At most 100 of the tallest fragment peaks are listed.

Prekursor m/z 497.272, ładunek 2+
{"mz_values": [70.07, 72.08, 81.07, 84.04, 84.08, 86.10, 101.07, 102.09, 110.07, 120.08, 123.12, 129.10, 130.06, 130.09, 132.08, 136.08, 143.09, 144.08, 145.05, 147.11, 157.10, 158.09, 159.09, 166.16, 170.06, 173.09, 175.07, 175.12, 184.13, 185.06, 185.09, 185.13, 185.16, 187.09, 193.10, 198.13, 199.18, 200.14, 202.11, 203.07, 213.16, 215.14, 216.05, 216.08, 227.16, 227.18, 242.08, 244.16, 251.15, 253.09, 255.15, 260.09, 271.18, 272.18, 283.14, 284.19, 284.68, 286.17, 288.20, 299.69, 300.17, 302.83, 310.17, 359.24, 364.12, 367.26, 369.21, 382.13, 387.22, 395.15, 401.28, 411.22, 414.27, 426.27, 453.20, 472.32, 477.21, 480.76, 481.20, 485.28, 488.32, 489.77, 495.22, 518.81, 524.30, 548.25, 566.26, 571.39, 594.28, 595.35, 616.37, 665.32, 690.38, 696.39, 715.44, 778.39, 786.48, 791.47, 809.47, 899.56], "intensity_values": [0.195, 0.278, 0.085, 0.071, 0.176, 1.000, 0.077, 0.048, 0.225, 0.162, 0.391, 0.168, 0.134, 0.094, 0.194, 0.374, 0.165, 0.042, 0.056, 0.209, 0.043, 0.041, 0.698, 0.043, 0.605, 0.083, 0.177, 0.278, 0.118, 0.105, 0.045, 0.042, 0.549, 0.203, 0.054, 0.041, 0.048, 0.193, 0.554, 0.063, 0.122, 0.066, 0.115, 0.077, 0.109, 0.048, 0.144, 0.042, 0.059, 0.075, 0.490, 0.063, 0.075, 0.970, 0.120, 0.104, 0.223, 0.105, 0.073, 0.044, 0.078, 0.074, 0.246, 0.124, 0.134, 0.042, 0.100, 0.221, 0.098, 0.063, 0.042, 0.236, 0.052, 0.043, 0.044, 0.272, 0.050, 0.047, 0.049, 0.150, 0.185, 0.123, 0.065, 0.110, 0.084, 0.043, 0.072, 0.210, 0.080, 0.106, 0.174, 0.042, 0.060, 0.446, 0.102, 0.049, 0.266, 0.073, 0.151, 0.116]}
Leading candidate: DSGYVIALR, 99%
Formula: C44H72N12O14; Intensity explained: 21%; Source protein: Myosin XVB (Myo15b, I7HPW8); Residues: 2430-2438; Protein's organism: Mus musculus; Order not shown by the fragments: D1-S2
Annotation: 72.08 [imm(V)], 86.10 [imm(L/I)], 136.08 [imm(Y)], 158.09 [y1-NH3], 175.07 [a2], 175.12 [y1], 185.06 [b2-H2O], 203.07 [b2], 242.08 [b3-H2O], 260.09 [b3], 271.18 [y2-NH3], 288.20 [y2], 359.24 [y3], 472.32 [y4], 571.39 [y5], 791.47 [y7]

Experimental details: The sample was taken from Mus musculus. Conditions of this sample: strain: C57BL/6; material: jejunum enterocytes. Protein digestion was performed with trypsin. Ions fragmented via HCD.